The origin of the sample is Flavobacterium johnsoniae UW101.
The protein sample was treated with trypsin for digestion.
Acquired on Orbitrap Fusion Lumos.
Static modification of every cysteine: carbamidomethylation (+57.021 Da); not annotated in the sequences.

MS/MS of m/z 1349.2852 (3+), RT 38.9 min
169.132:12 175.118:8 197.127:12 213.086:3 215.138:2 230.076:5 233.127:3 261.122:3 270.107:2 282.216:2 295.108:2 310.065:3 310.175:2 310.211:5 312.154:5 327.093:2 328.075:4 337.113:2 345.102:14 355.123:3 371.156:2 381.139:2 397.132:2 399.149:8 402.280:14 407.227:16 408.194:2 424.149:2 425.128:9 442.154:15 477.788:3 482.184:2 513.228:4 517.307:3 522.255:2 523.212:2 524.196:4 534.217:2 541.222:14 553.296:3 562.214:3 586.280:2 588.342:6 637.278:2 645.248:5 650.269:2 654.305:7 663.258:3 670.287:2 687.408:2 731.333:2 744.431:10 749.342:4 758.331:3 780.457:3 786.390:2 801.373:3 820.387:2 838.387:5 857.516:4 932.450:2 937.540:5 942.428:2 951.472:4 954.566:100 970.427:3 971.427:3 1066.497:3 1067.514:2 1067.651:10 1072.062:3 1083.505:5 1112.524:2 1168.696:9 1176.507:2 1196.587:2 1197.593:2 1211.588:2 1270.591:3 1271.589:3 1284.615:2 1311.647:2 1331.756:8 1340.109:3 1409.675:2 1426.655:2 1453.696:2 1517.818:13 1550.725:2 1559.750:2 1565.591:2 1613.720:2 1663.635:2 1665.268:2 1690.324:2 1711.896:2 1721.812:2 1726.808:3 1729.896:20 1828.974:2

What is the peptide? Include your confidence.
1. DNDPVIFM(+15.99)ESEQM(+15.99)YGDKGEVPDGEYTIPLGVADVKR - 99%

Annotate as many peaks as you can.
175.118 (y1 +R), 402.280 (y3 +VK), 517.307 (y4 +D), 588.342 (y5 +A), 687.408 (y6 +V), 744.431 (y7 +G), 857.516 (y8 +L), 954.566 (y9 +P), 477.788 (y9++), 1067.651 (y10 +I), 1168.696 (y11 +T), 1331.756 (y12 +Y), 1517.818 (y14 +GE), 1729.896 (y16 +PD), 1828.974 (y17 +V), 1072.062 (y20++ +KGE), 230.076 (b2 +DN), 345.102 (b3 +D), 442.154 (b4 +P), 541.222 (b5 +V), 654.305 (b6 +I), 801.373 (b7 +F), 937.540 (y9-NH3), 1711.896 (y16-H2O), 327.093 (b3-H2O), 328.075 (b3-NH3), 425.128 (b4-NH3), 523.212 (b5-H2O), 524.196 (b5-NH3), 637.278 (b6-NH3), 513.228 (a5), 169.132 (internal PV-CO), 197.127 (internal PV), 213.086 (internal DP), 215.138 (internal TI), 270.107 (internal PDG), 295.108 (internal FM(+15.99)), 310.211 (internal PVI), 312.154 (internal DPV), 399.149 (internal PDGE), 408.194 (internal IFM(+15.99)), 424.149 (internal FM(+15.99)E), 553.296 (internal PLGVAD), 562.214 (internal PDGEY), 663.258 (internal PDGEYT)

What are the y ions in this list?
y1, y3, y4, y5, y6, y7, y8, y9, y10, y11, y12, y14, y16, y17 and y20.